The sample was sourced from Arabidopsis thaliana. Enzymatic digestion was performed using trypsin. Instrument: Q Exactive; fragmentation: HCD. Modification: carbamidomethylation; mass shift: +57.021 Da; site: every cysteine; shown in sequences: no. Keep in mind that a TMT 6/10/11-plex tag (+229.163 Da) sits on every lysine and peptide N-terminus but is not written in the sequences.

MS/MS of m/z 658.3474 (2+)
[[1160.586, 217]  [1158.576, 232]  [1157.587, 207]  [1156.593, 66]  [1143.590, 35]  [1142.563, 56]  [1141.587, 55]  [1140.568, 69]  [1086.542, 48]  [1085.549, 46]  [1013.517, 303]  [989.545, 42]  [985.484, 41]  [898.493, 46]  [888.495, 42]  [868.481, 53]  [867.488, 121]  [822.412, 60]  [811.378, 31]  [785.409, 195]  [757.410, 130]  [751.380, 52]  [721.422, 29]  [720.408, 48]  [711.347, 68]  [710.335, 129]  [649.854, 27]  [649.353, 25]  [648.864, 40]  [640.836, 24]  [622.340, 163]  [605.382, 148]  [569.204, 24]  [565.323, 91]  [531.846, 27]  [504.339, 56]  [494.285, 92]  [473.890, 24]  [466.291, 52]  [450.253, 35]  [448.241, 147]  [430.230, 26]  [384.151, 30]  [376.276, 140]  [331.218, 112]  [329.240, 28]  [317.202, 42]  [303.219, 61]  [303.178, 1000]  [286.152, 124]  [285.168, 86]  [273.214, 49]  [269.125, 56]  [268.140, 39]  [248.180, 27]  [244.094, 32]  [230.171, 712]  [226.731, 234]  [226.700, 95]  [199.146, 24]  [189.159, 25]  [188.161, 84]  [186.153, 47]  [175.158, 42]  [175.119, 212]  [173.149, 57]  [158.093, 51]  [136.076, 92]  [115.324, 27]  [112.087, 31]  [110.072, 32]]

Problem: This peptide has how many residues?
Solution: 9 residues.

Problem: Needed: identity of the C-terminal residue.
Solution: Arginine, R.

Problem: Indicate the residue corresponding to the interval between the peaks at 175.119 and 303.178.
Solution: They sit 128.059 apart, and that matches glutamine (Q) (residue mass 128.059).

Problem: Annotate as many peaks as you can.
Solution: immonium R-NH3 (112.087); immonium Y (136.076); y1-NH3 (158.093); y1 (175.119); tag ion (230.171); DQ internal (244.094); y2-H2O (285.168); y2-NH3 (286.152); y2 (303.178); a1 (303.219); b1 (331.218); a2 (466.291); b2 (494.285); b3 (565.323); b4 (622.340); parent-H2O++ (649.353); parent-H2O++ 13C (649.854); y6 (751.380); a5 (757.410); b5 (785.409); y7 (822.412); b6 (898.493); y8 (985.484); b7 (1013.517); b8 (1141.587)

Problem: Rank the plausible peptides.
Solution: TYAGYLDQR
Match confidence: 90%
Competing matches: none